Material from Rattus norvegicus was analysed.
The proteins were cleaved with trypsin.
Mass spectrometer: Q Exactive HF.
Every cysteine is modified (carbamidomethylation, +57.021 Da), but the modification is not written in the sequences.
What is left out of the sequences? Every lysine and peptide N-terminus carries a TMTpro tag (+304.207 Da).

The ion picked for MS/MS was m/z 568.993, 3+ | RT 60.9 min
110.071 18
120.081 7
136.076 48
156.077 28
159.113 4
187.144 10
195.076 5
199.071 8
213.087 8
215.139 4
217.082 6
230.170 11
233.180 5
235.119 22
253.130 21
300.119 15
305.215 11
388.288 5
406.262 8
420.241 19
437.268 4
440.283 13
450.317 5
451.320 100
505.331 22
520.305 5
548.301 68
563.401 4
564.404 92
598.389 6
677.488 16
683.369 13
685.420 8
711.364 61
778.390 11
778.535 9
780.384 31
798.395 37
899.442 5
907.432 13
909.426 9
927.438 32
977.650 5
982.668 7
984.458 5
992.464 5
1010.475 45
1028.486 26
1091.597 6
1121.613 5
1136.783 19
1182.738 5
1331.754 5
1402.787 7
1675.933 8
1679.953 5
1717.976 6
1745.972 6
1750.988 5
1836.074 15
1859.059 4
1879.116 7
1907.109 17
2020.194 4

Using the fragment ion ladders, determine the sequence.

A precursor at m/z 568.993 with charge 3+ means a neutral mass of 1703.957 Da.

y ions, from the C-terminus, starting at water plus a proton (19.018):
y1 451.320: +432.302 = K(+304.21)
y2 564.404: +113.084 = L/I
y3 677.488: +113.084 = L/I
y4 778.535: +101.047 = T
Spacing between the final y ion and MH+: 926.43 = a gap of unknown composition

b-ion series, N-terminus onward, starting at 1.007 (a proton):
b1 420.241: +419.234 = D with the terminal +304.21
b2 548.301: +128.060 = Q
b3 711.364: +163.063 = Y
b4 798.395: +87.031 = S
b5 927.438: +129.043 = E
b6 1028.486: +101.048 = T
Step from the last b ion to MH+ less water: 658.47 = a gap of unknown composition

Answer: the peptide is DQYSETLLK, with calculated mass 1703.959 Da. The mass differences alone cannot distinguish L from I.

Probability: 99%
Fragment ions: 451.320 (y1), 564.404 (y2), 548.301 (b2), 711.364 (b3), 136.076 (imm. Y), 1010.475 (b6-H2O), 798.395 (b4), 927.438 (b5), 780.384 (b4-H2O), 1028.486 (b6), 420.241 (b1), 677.488 (y3), 683.369 (a3), 305.215 (tag ion), 187.144 (int. TL-CO), 778.535 (y4), 909.426 (b5-H2O), 199.071 (int. SE-H2O), 217.082 (int. SE), 899.442 (a5), 520.305 (a2), 215.139 (int. TL)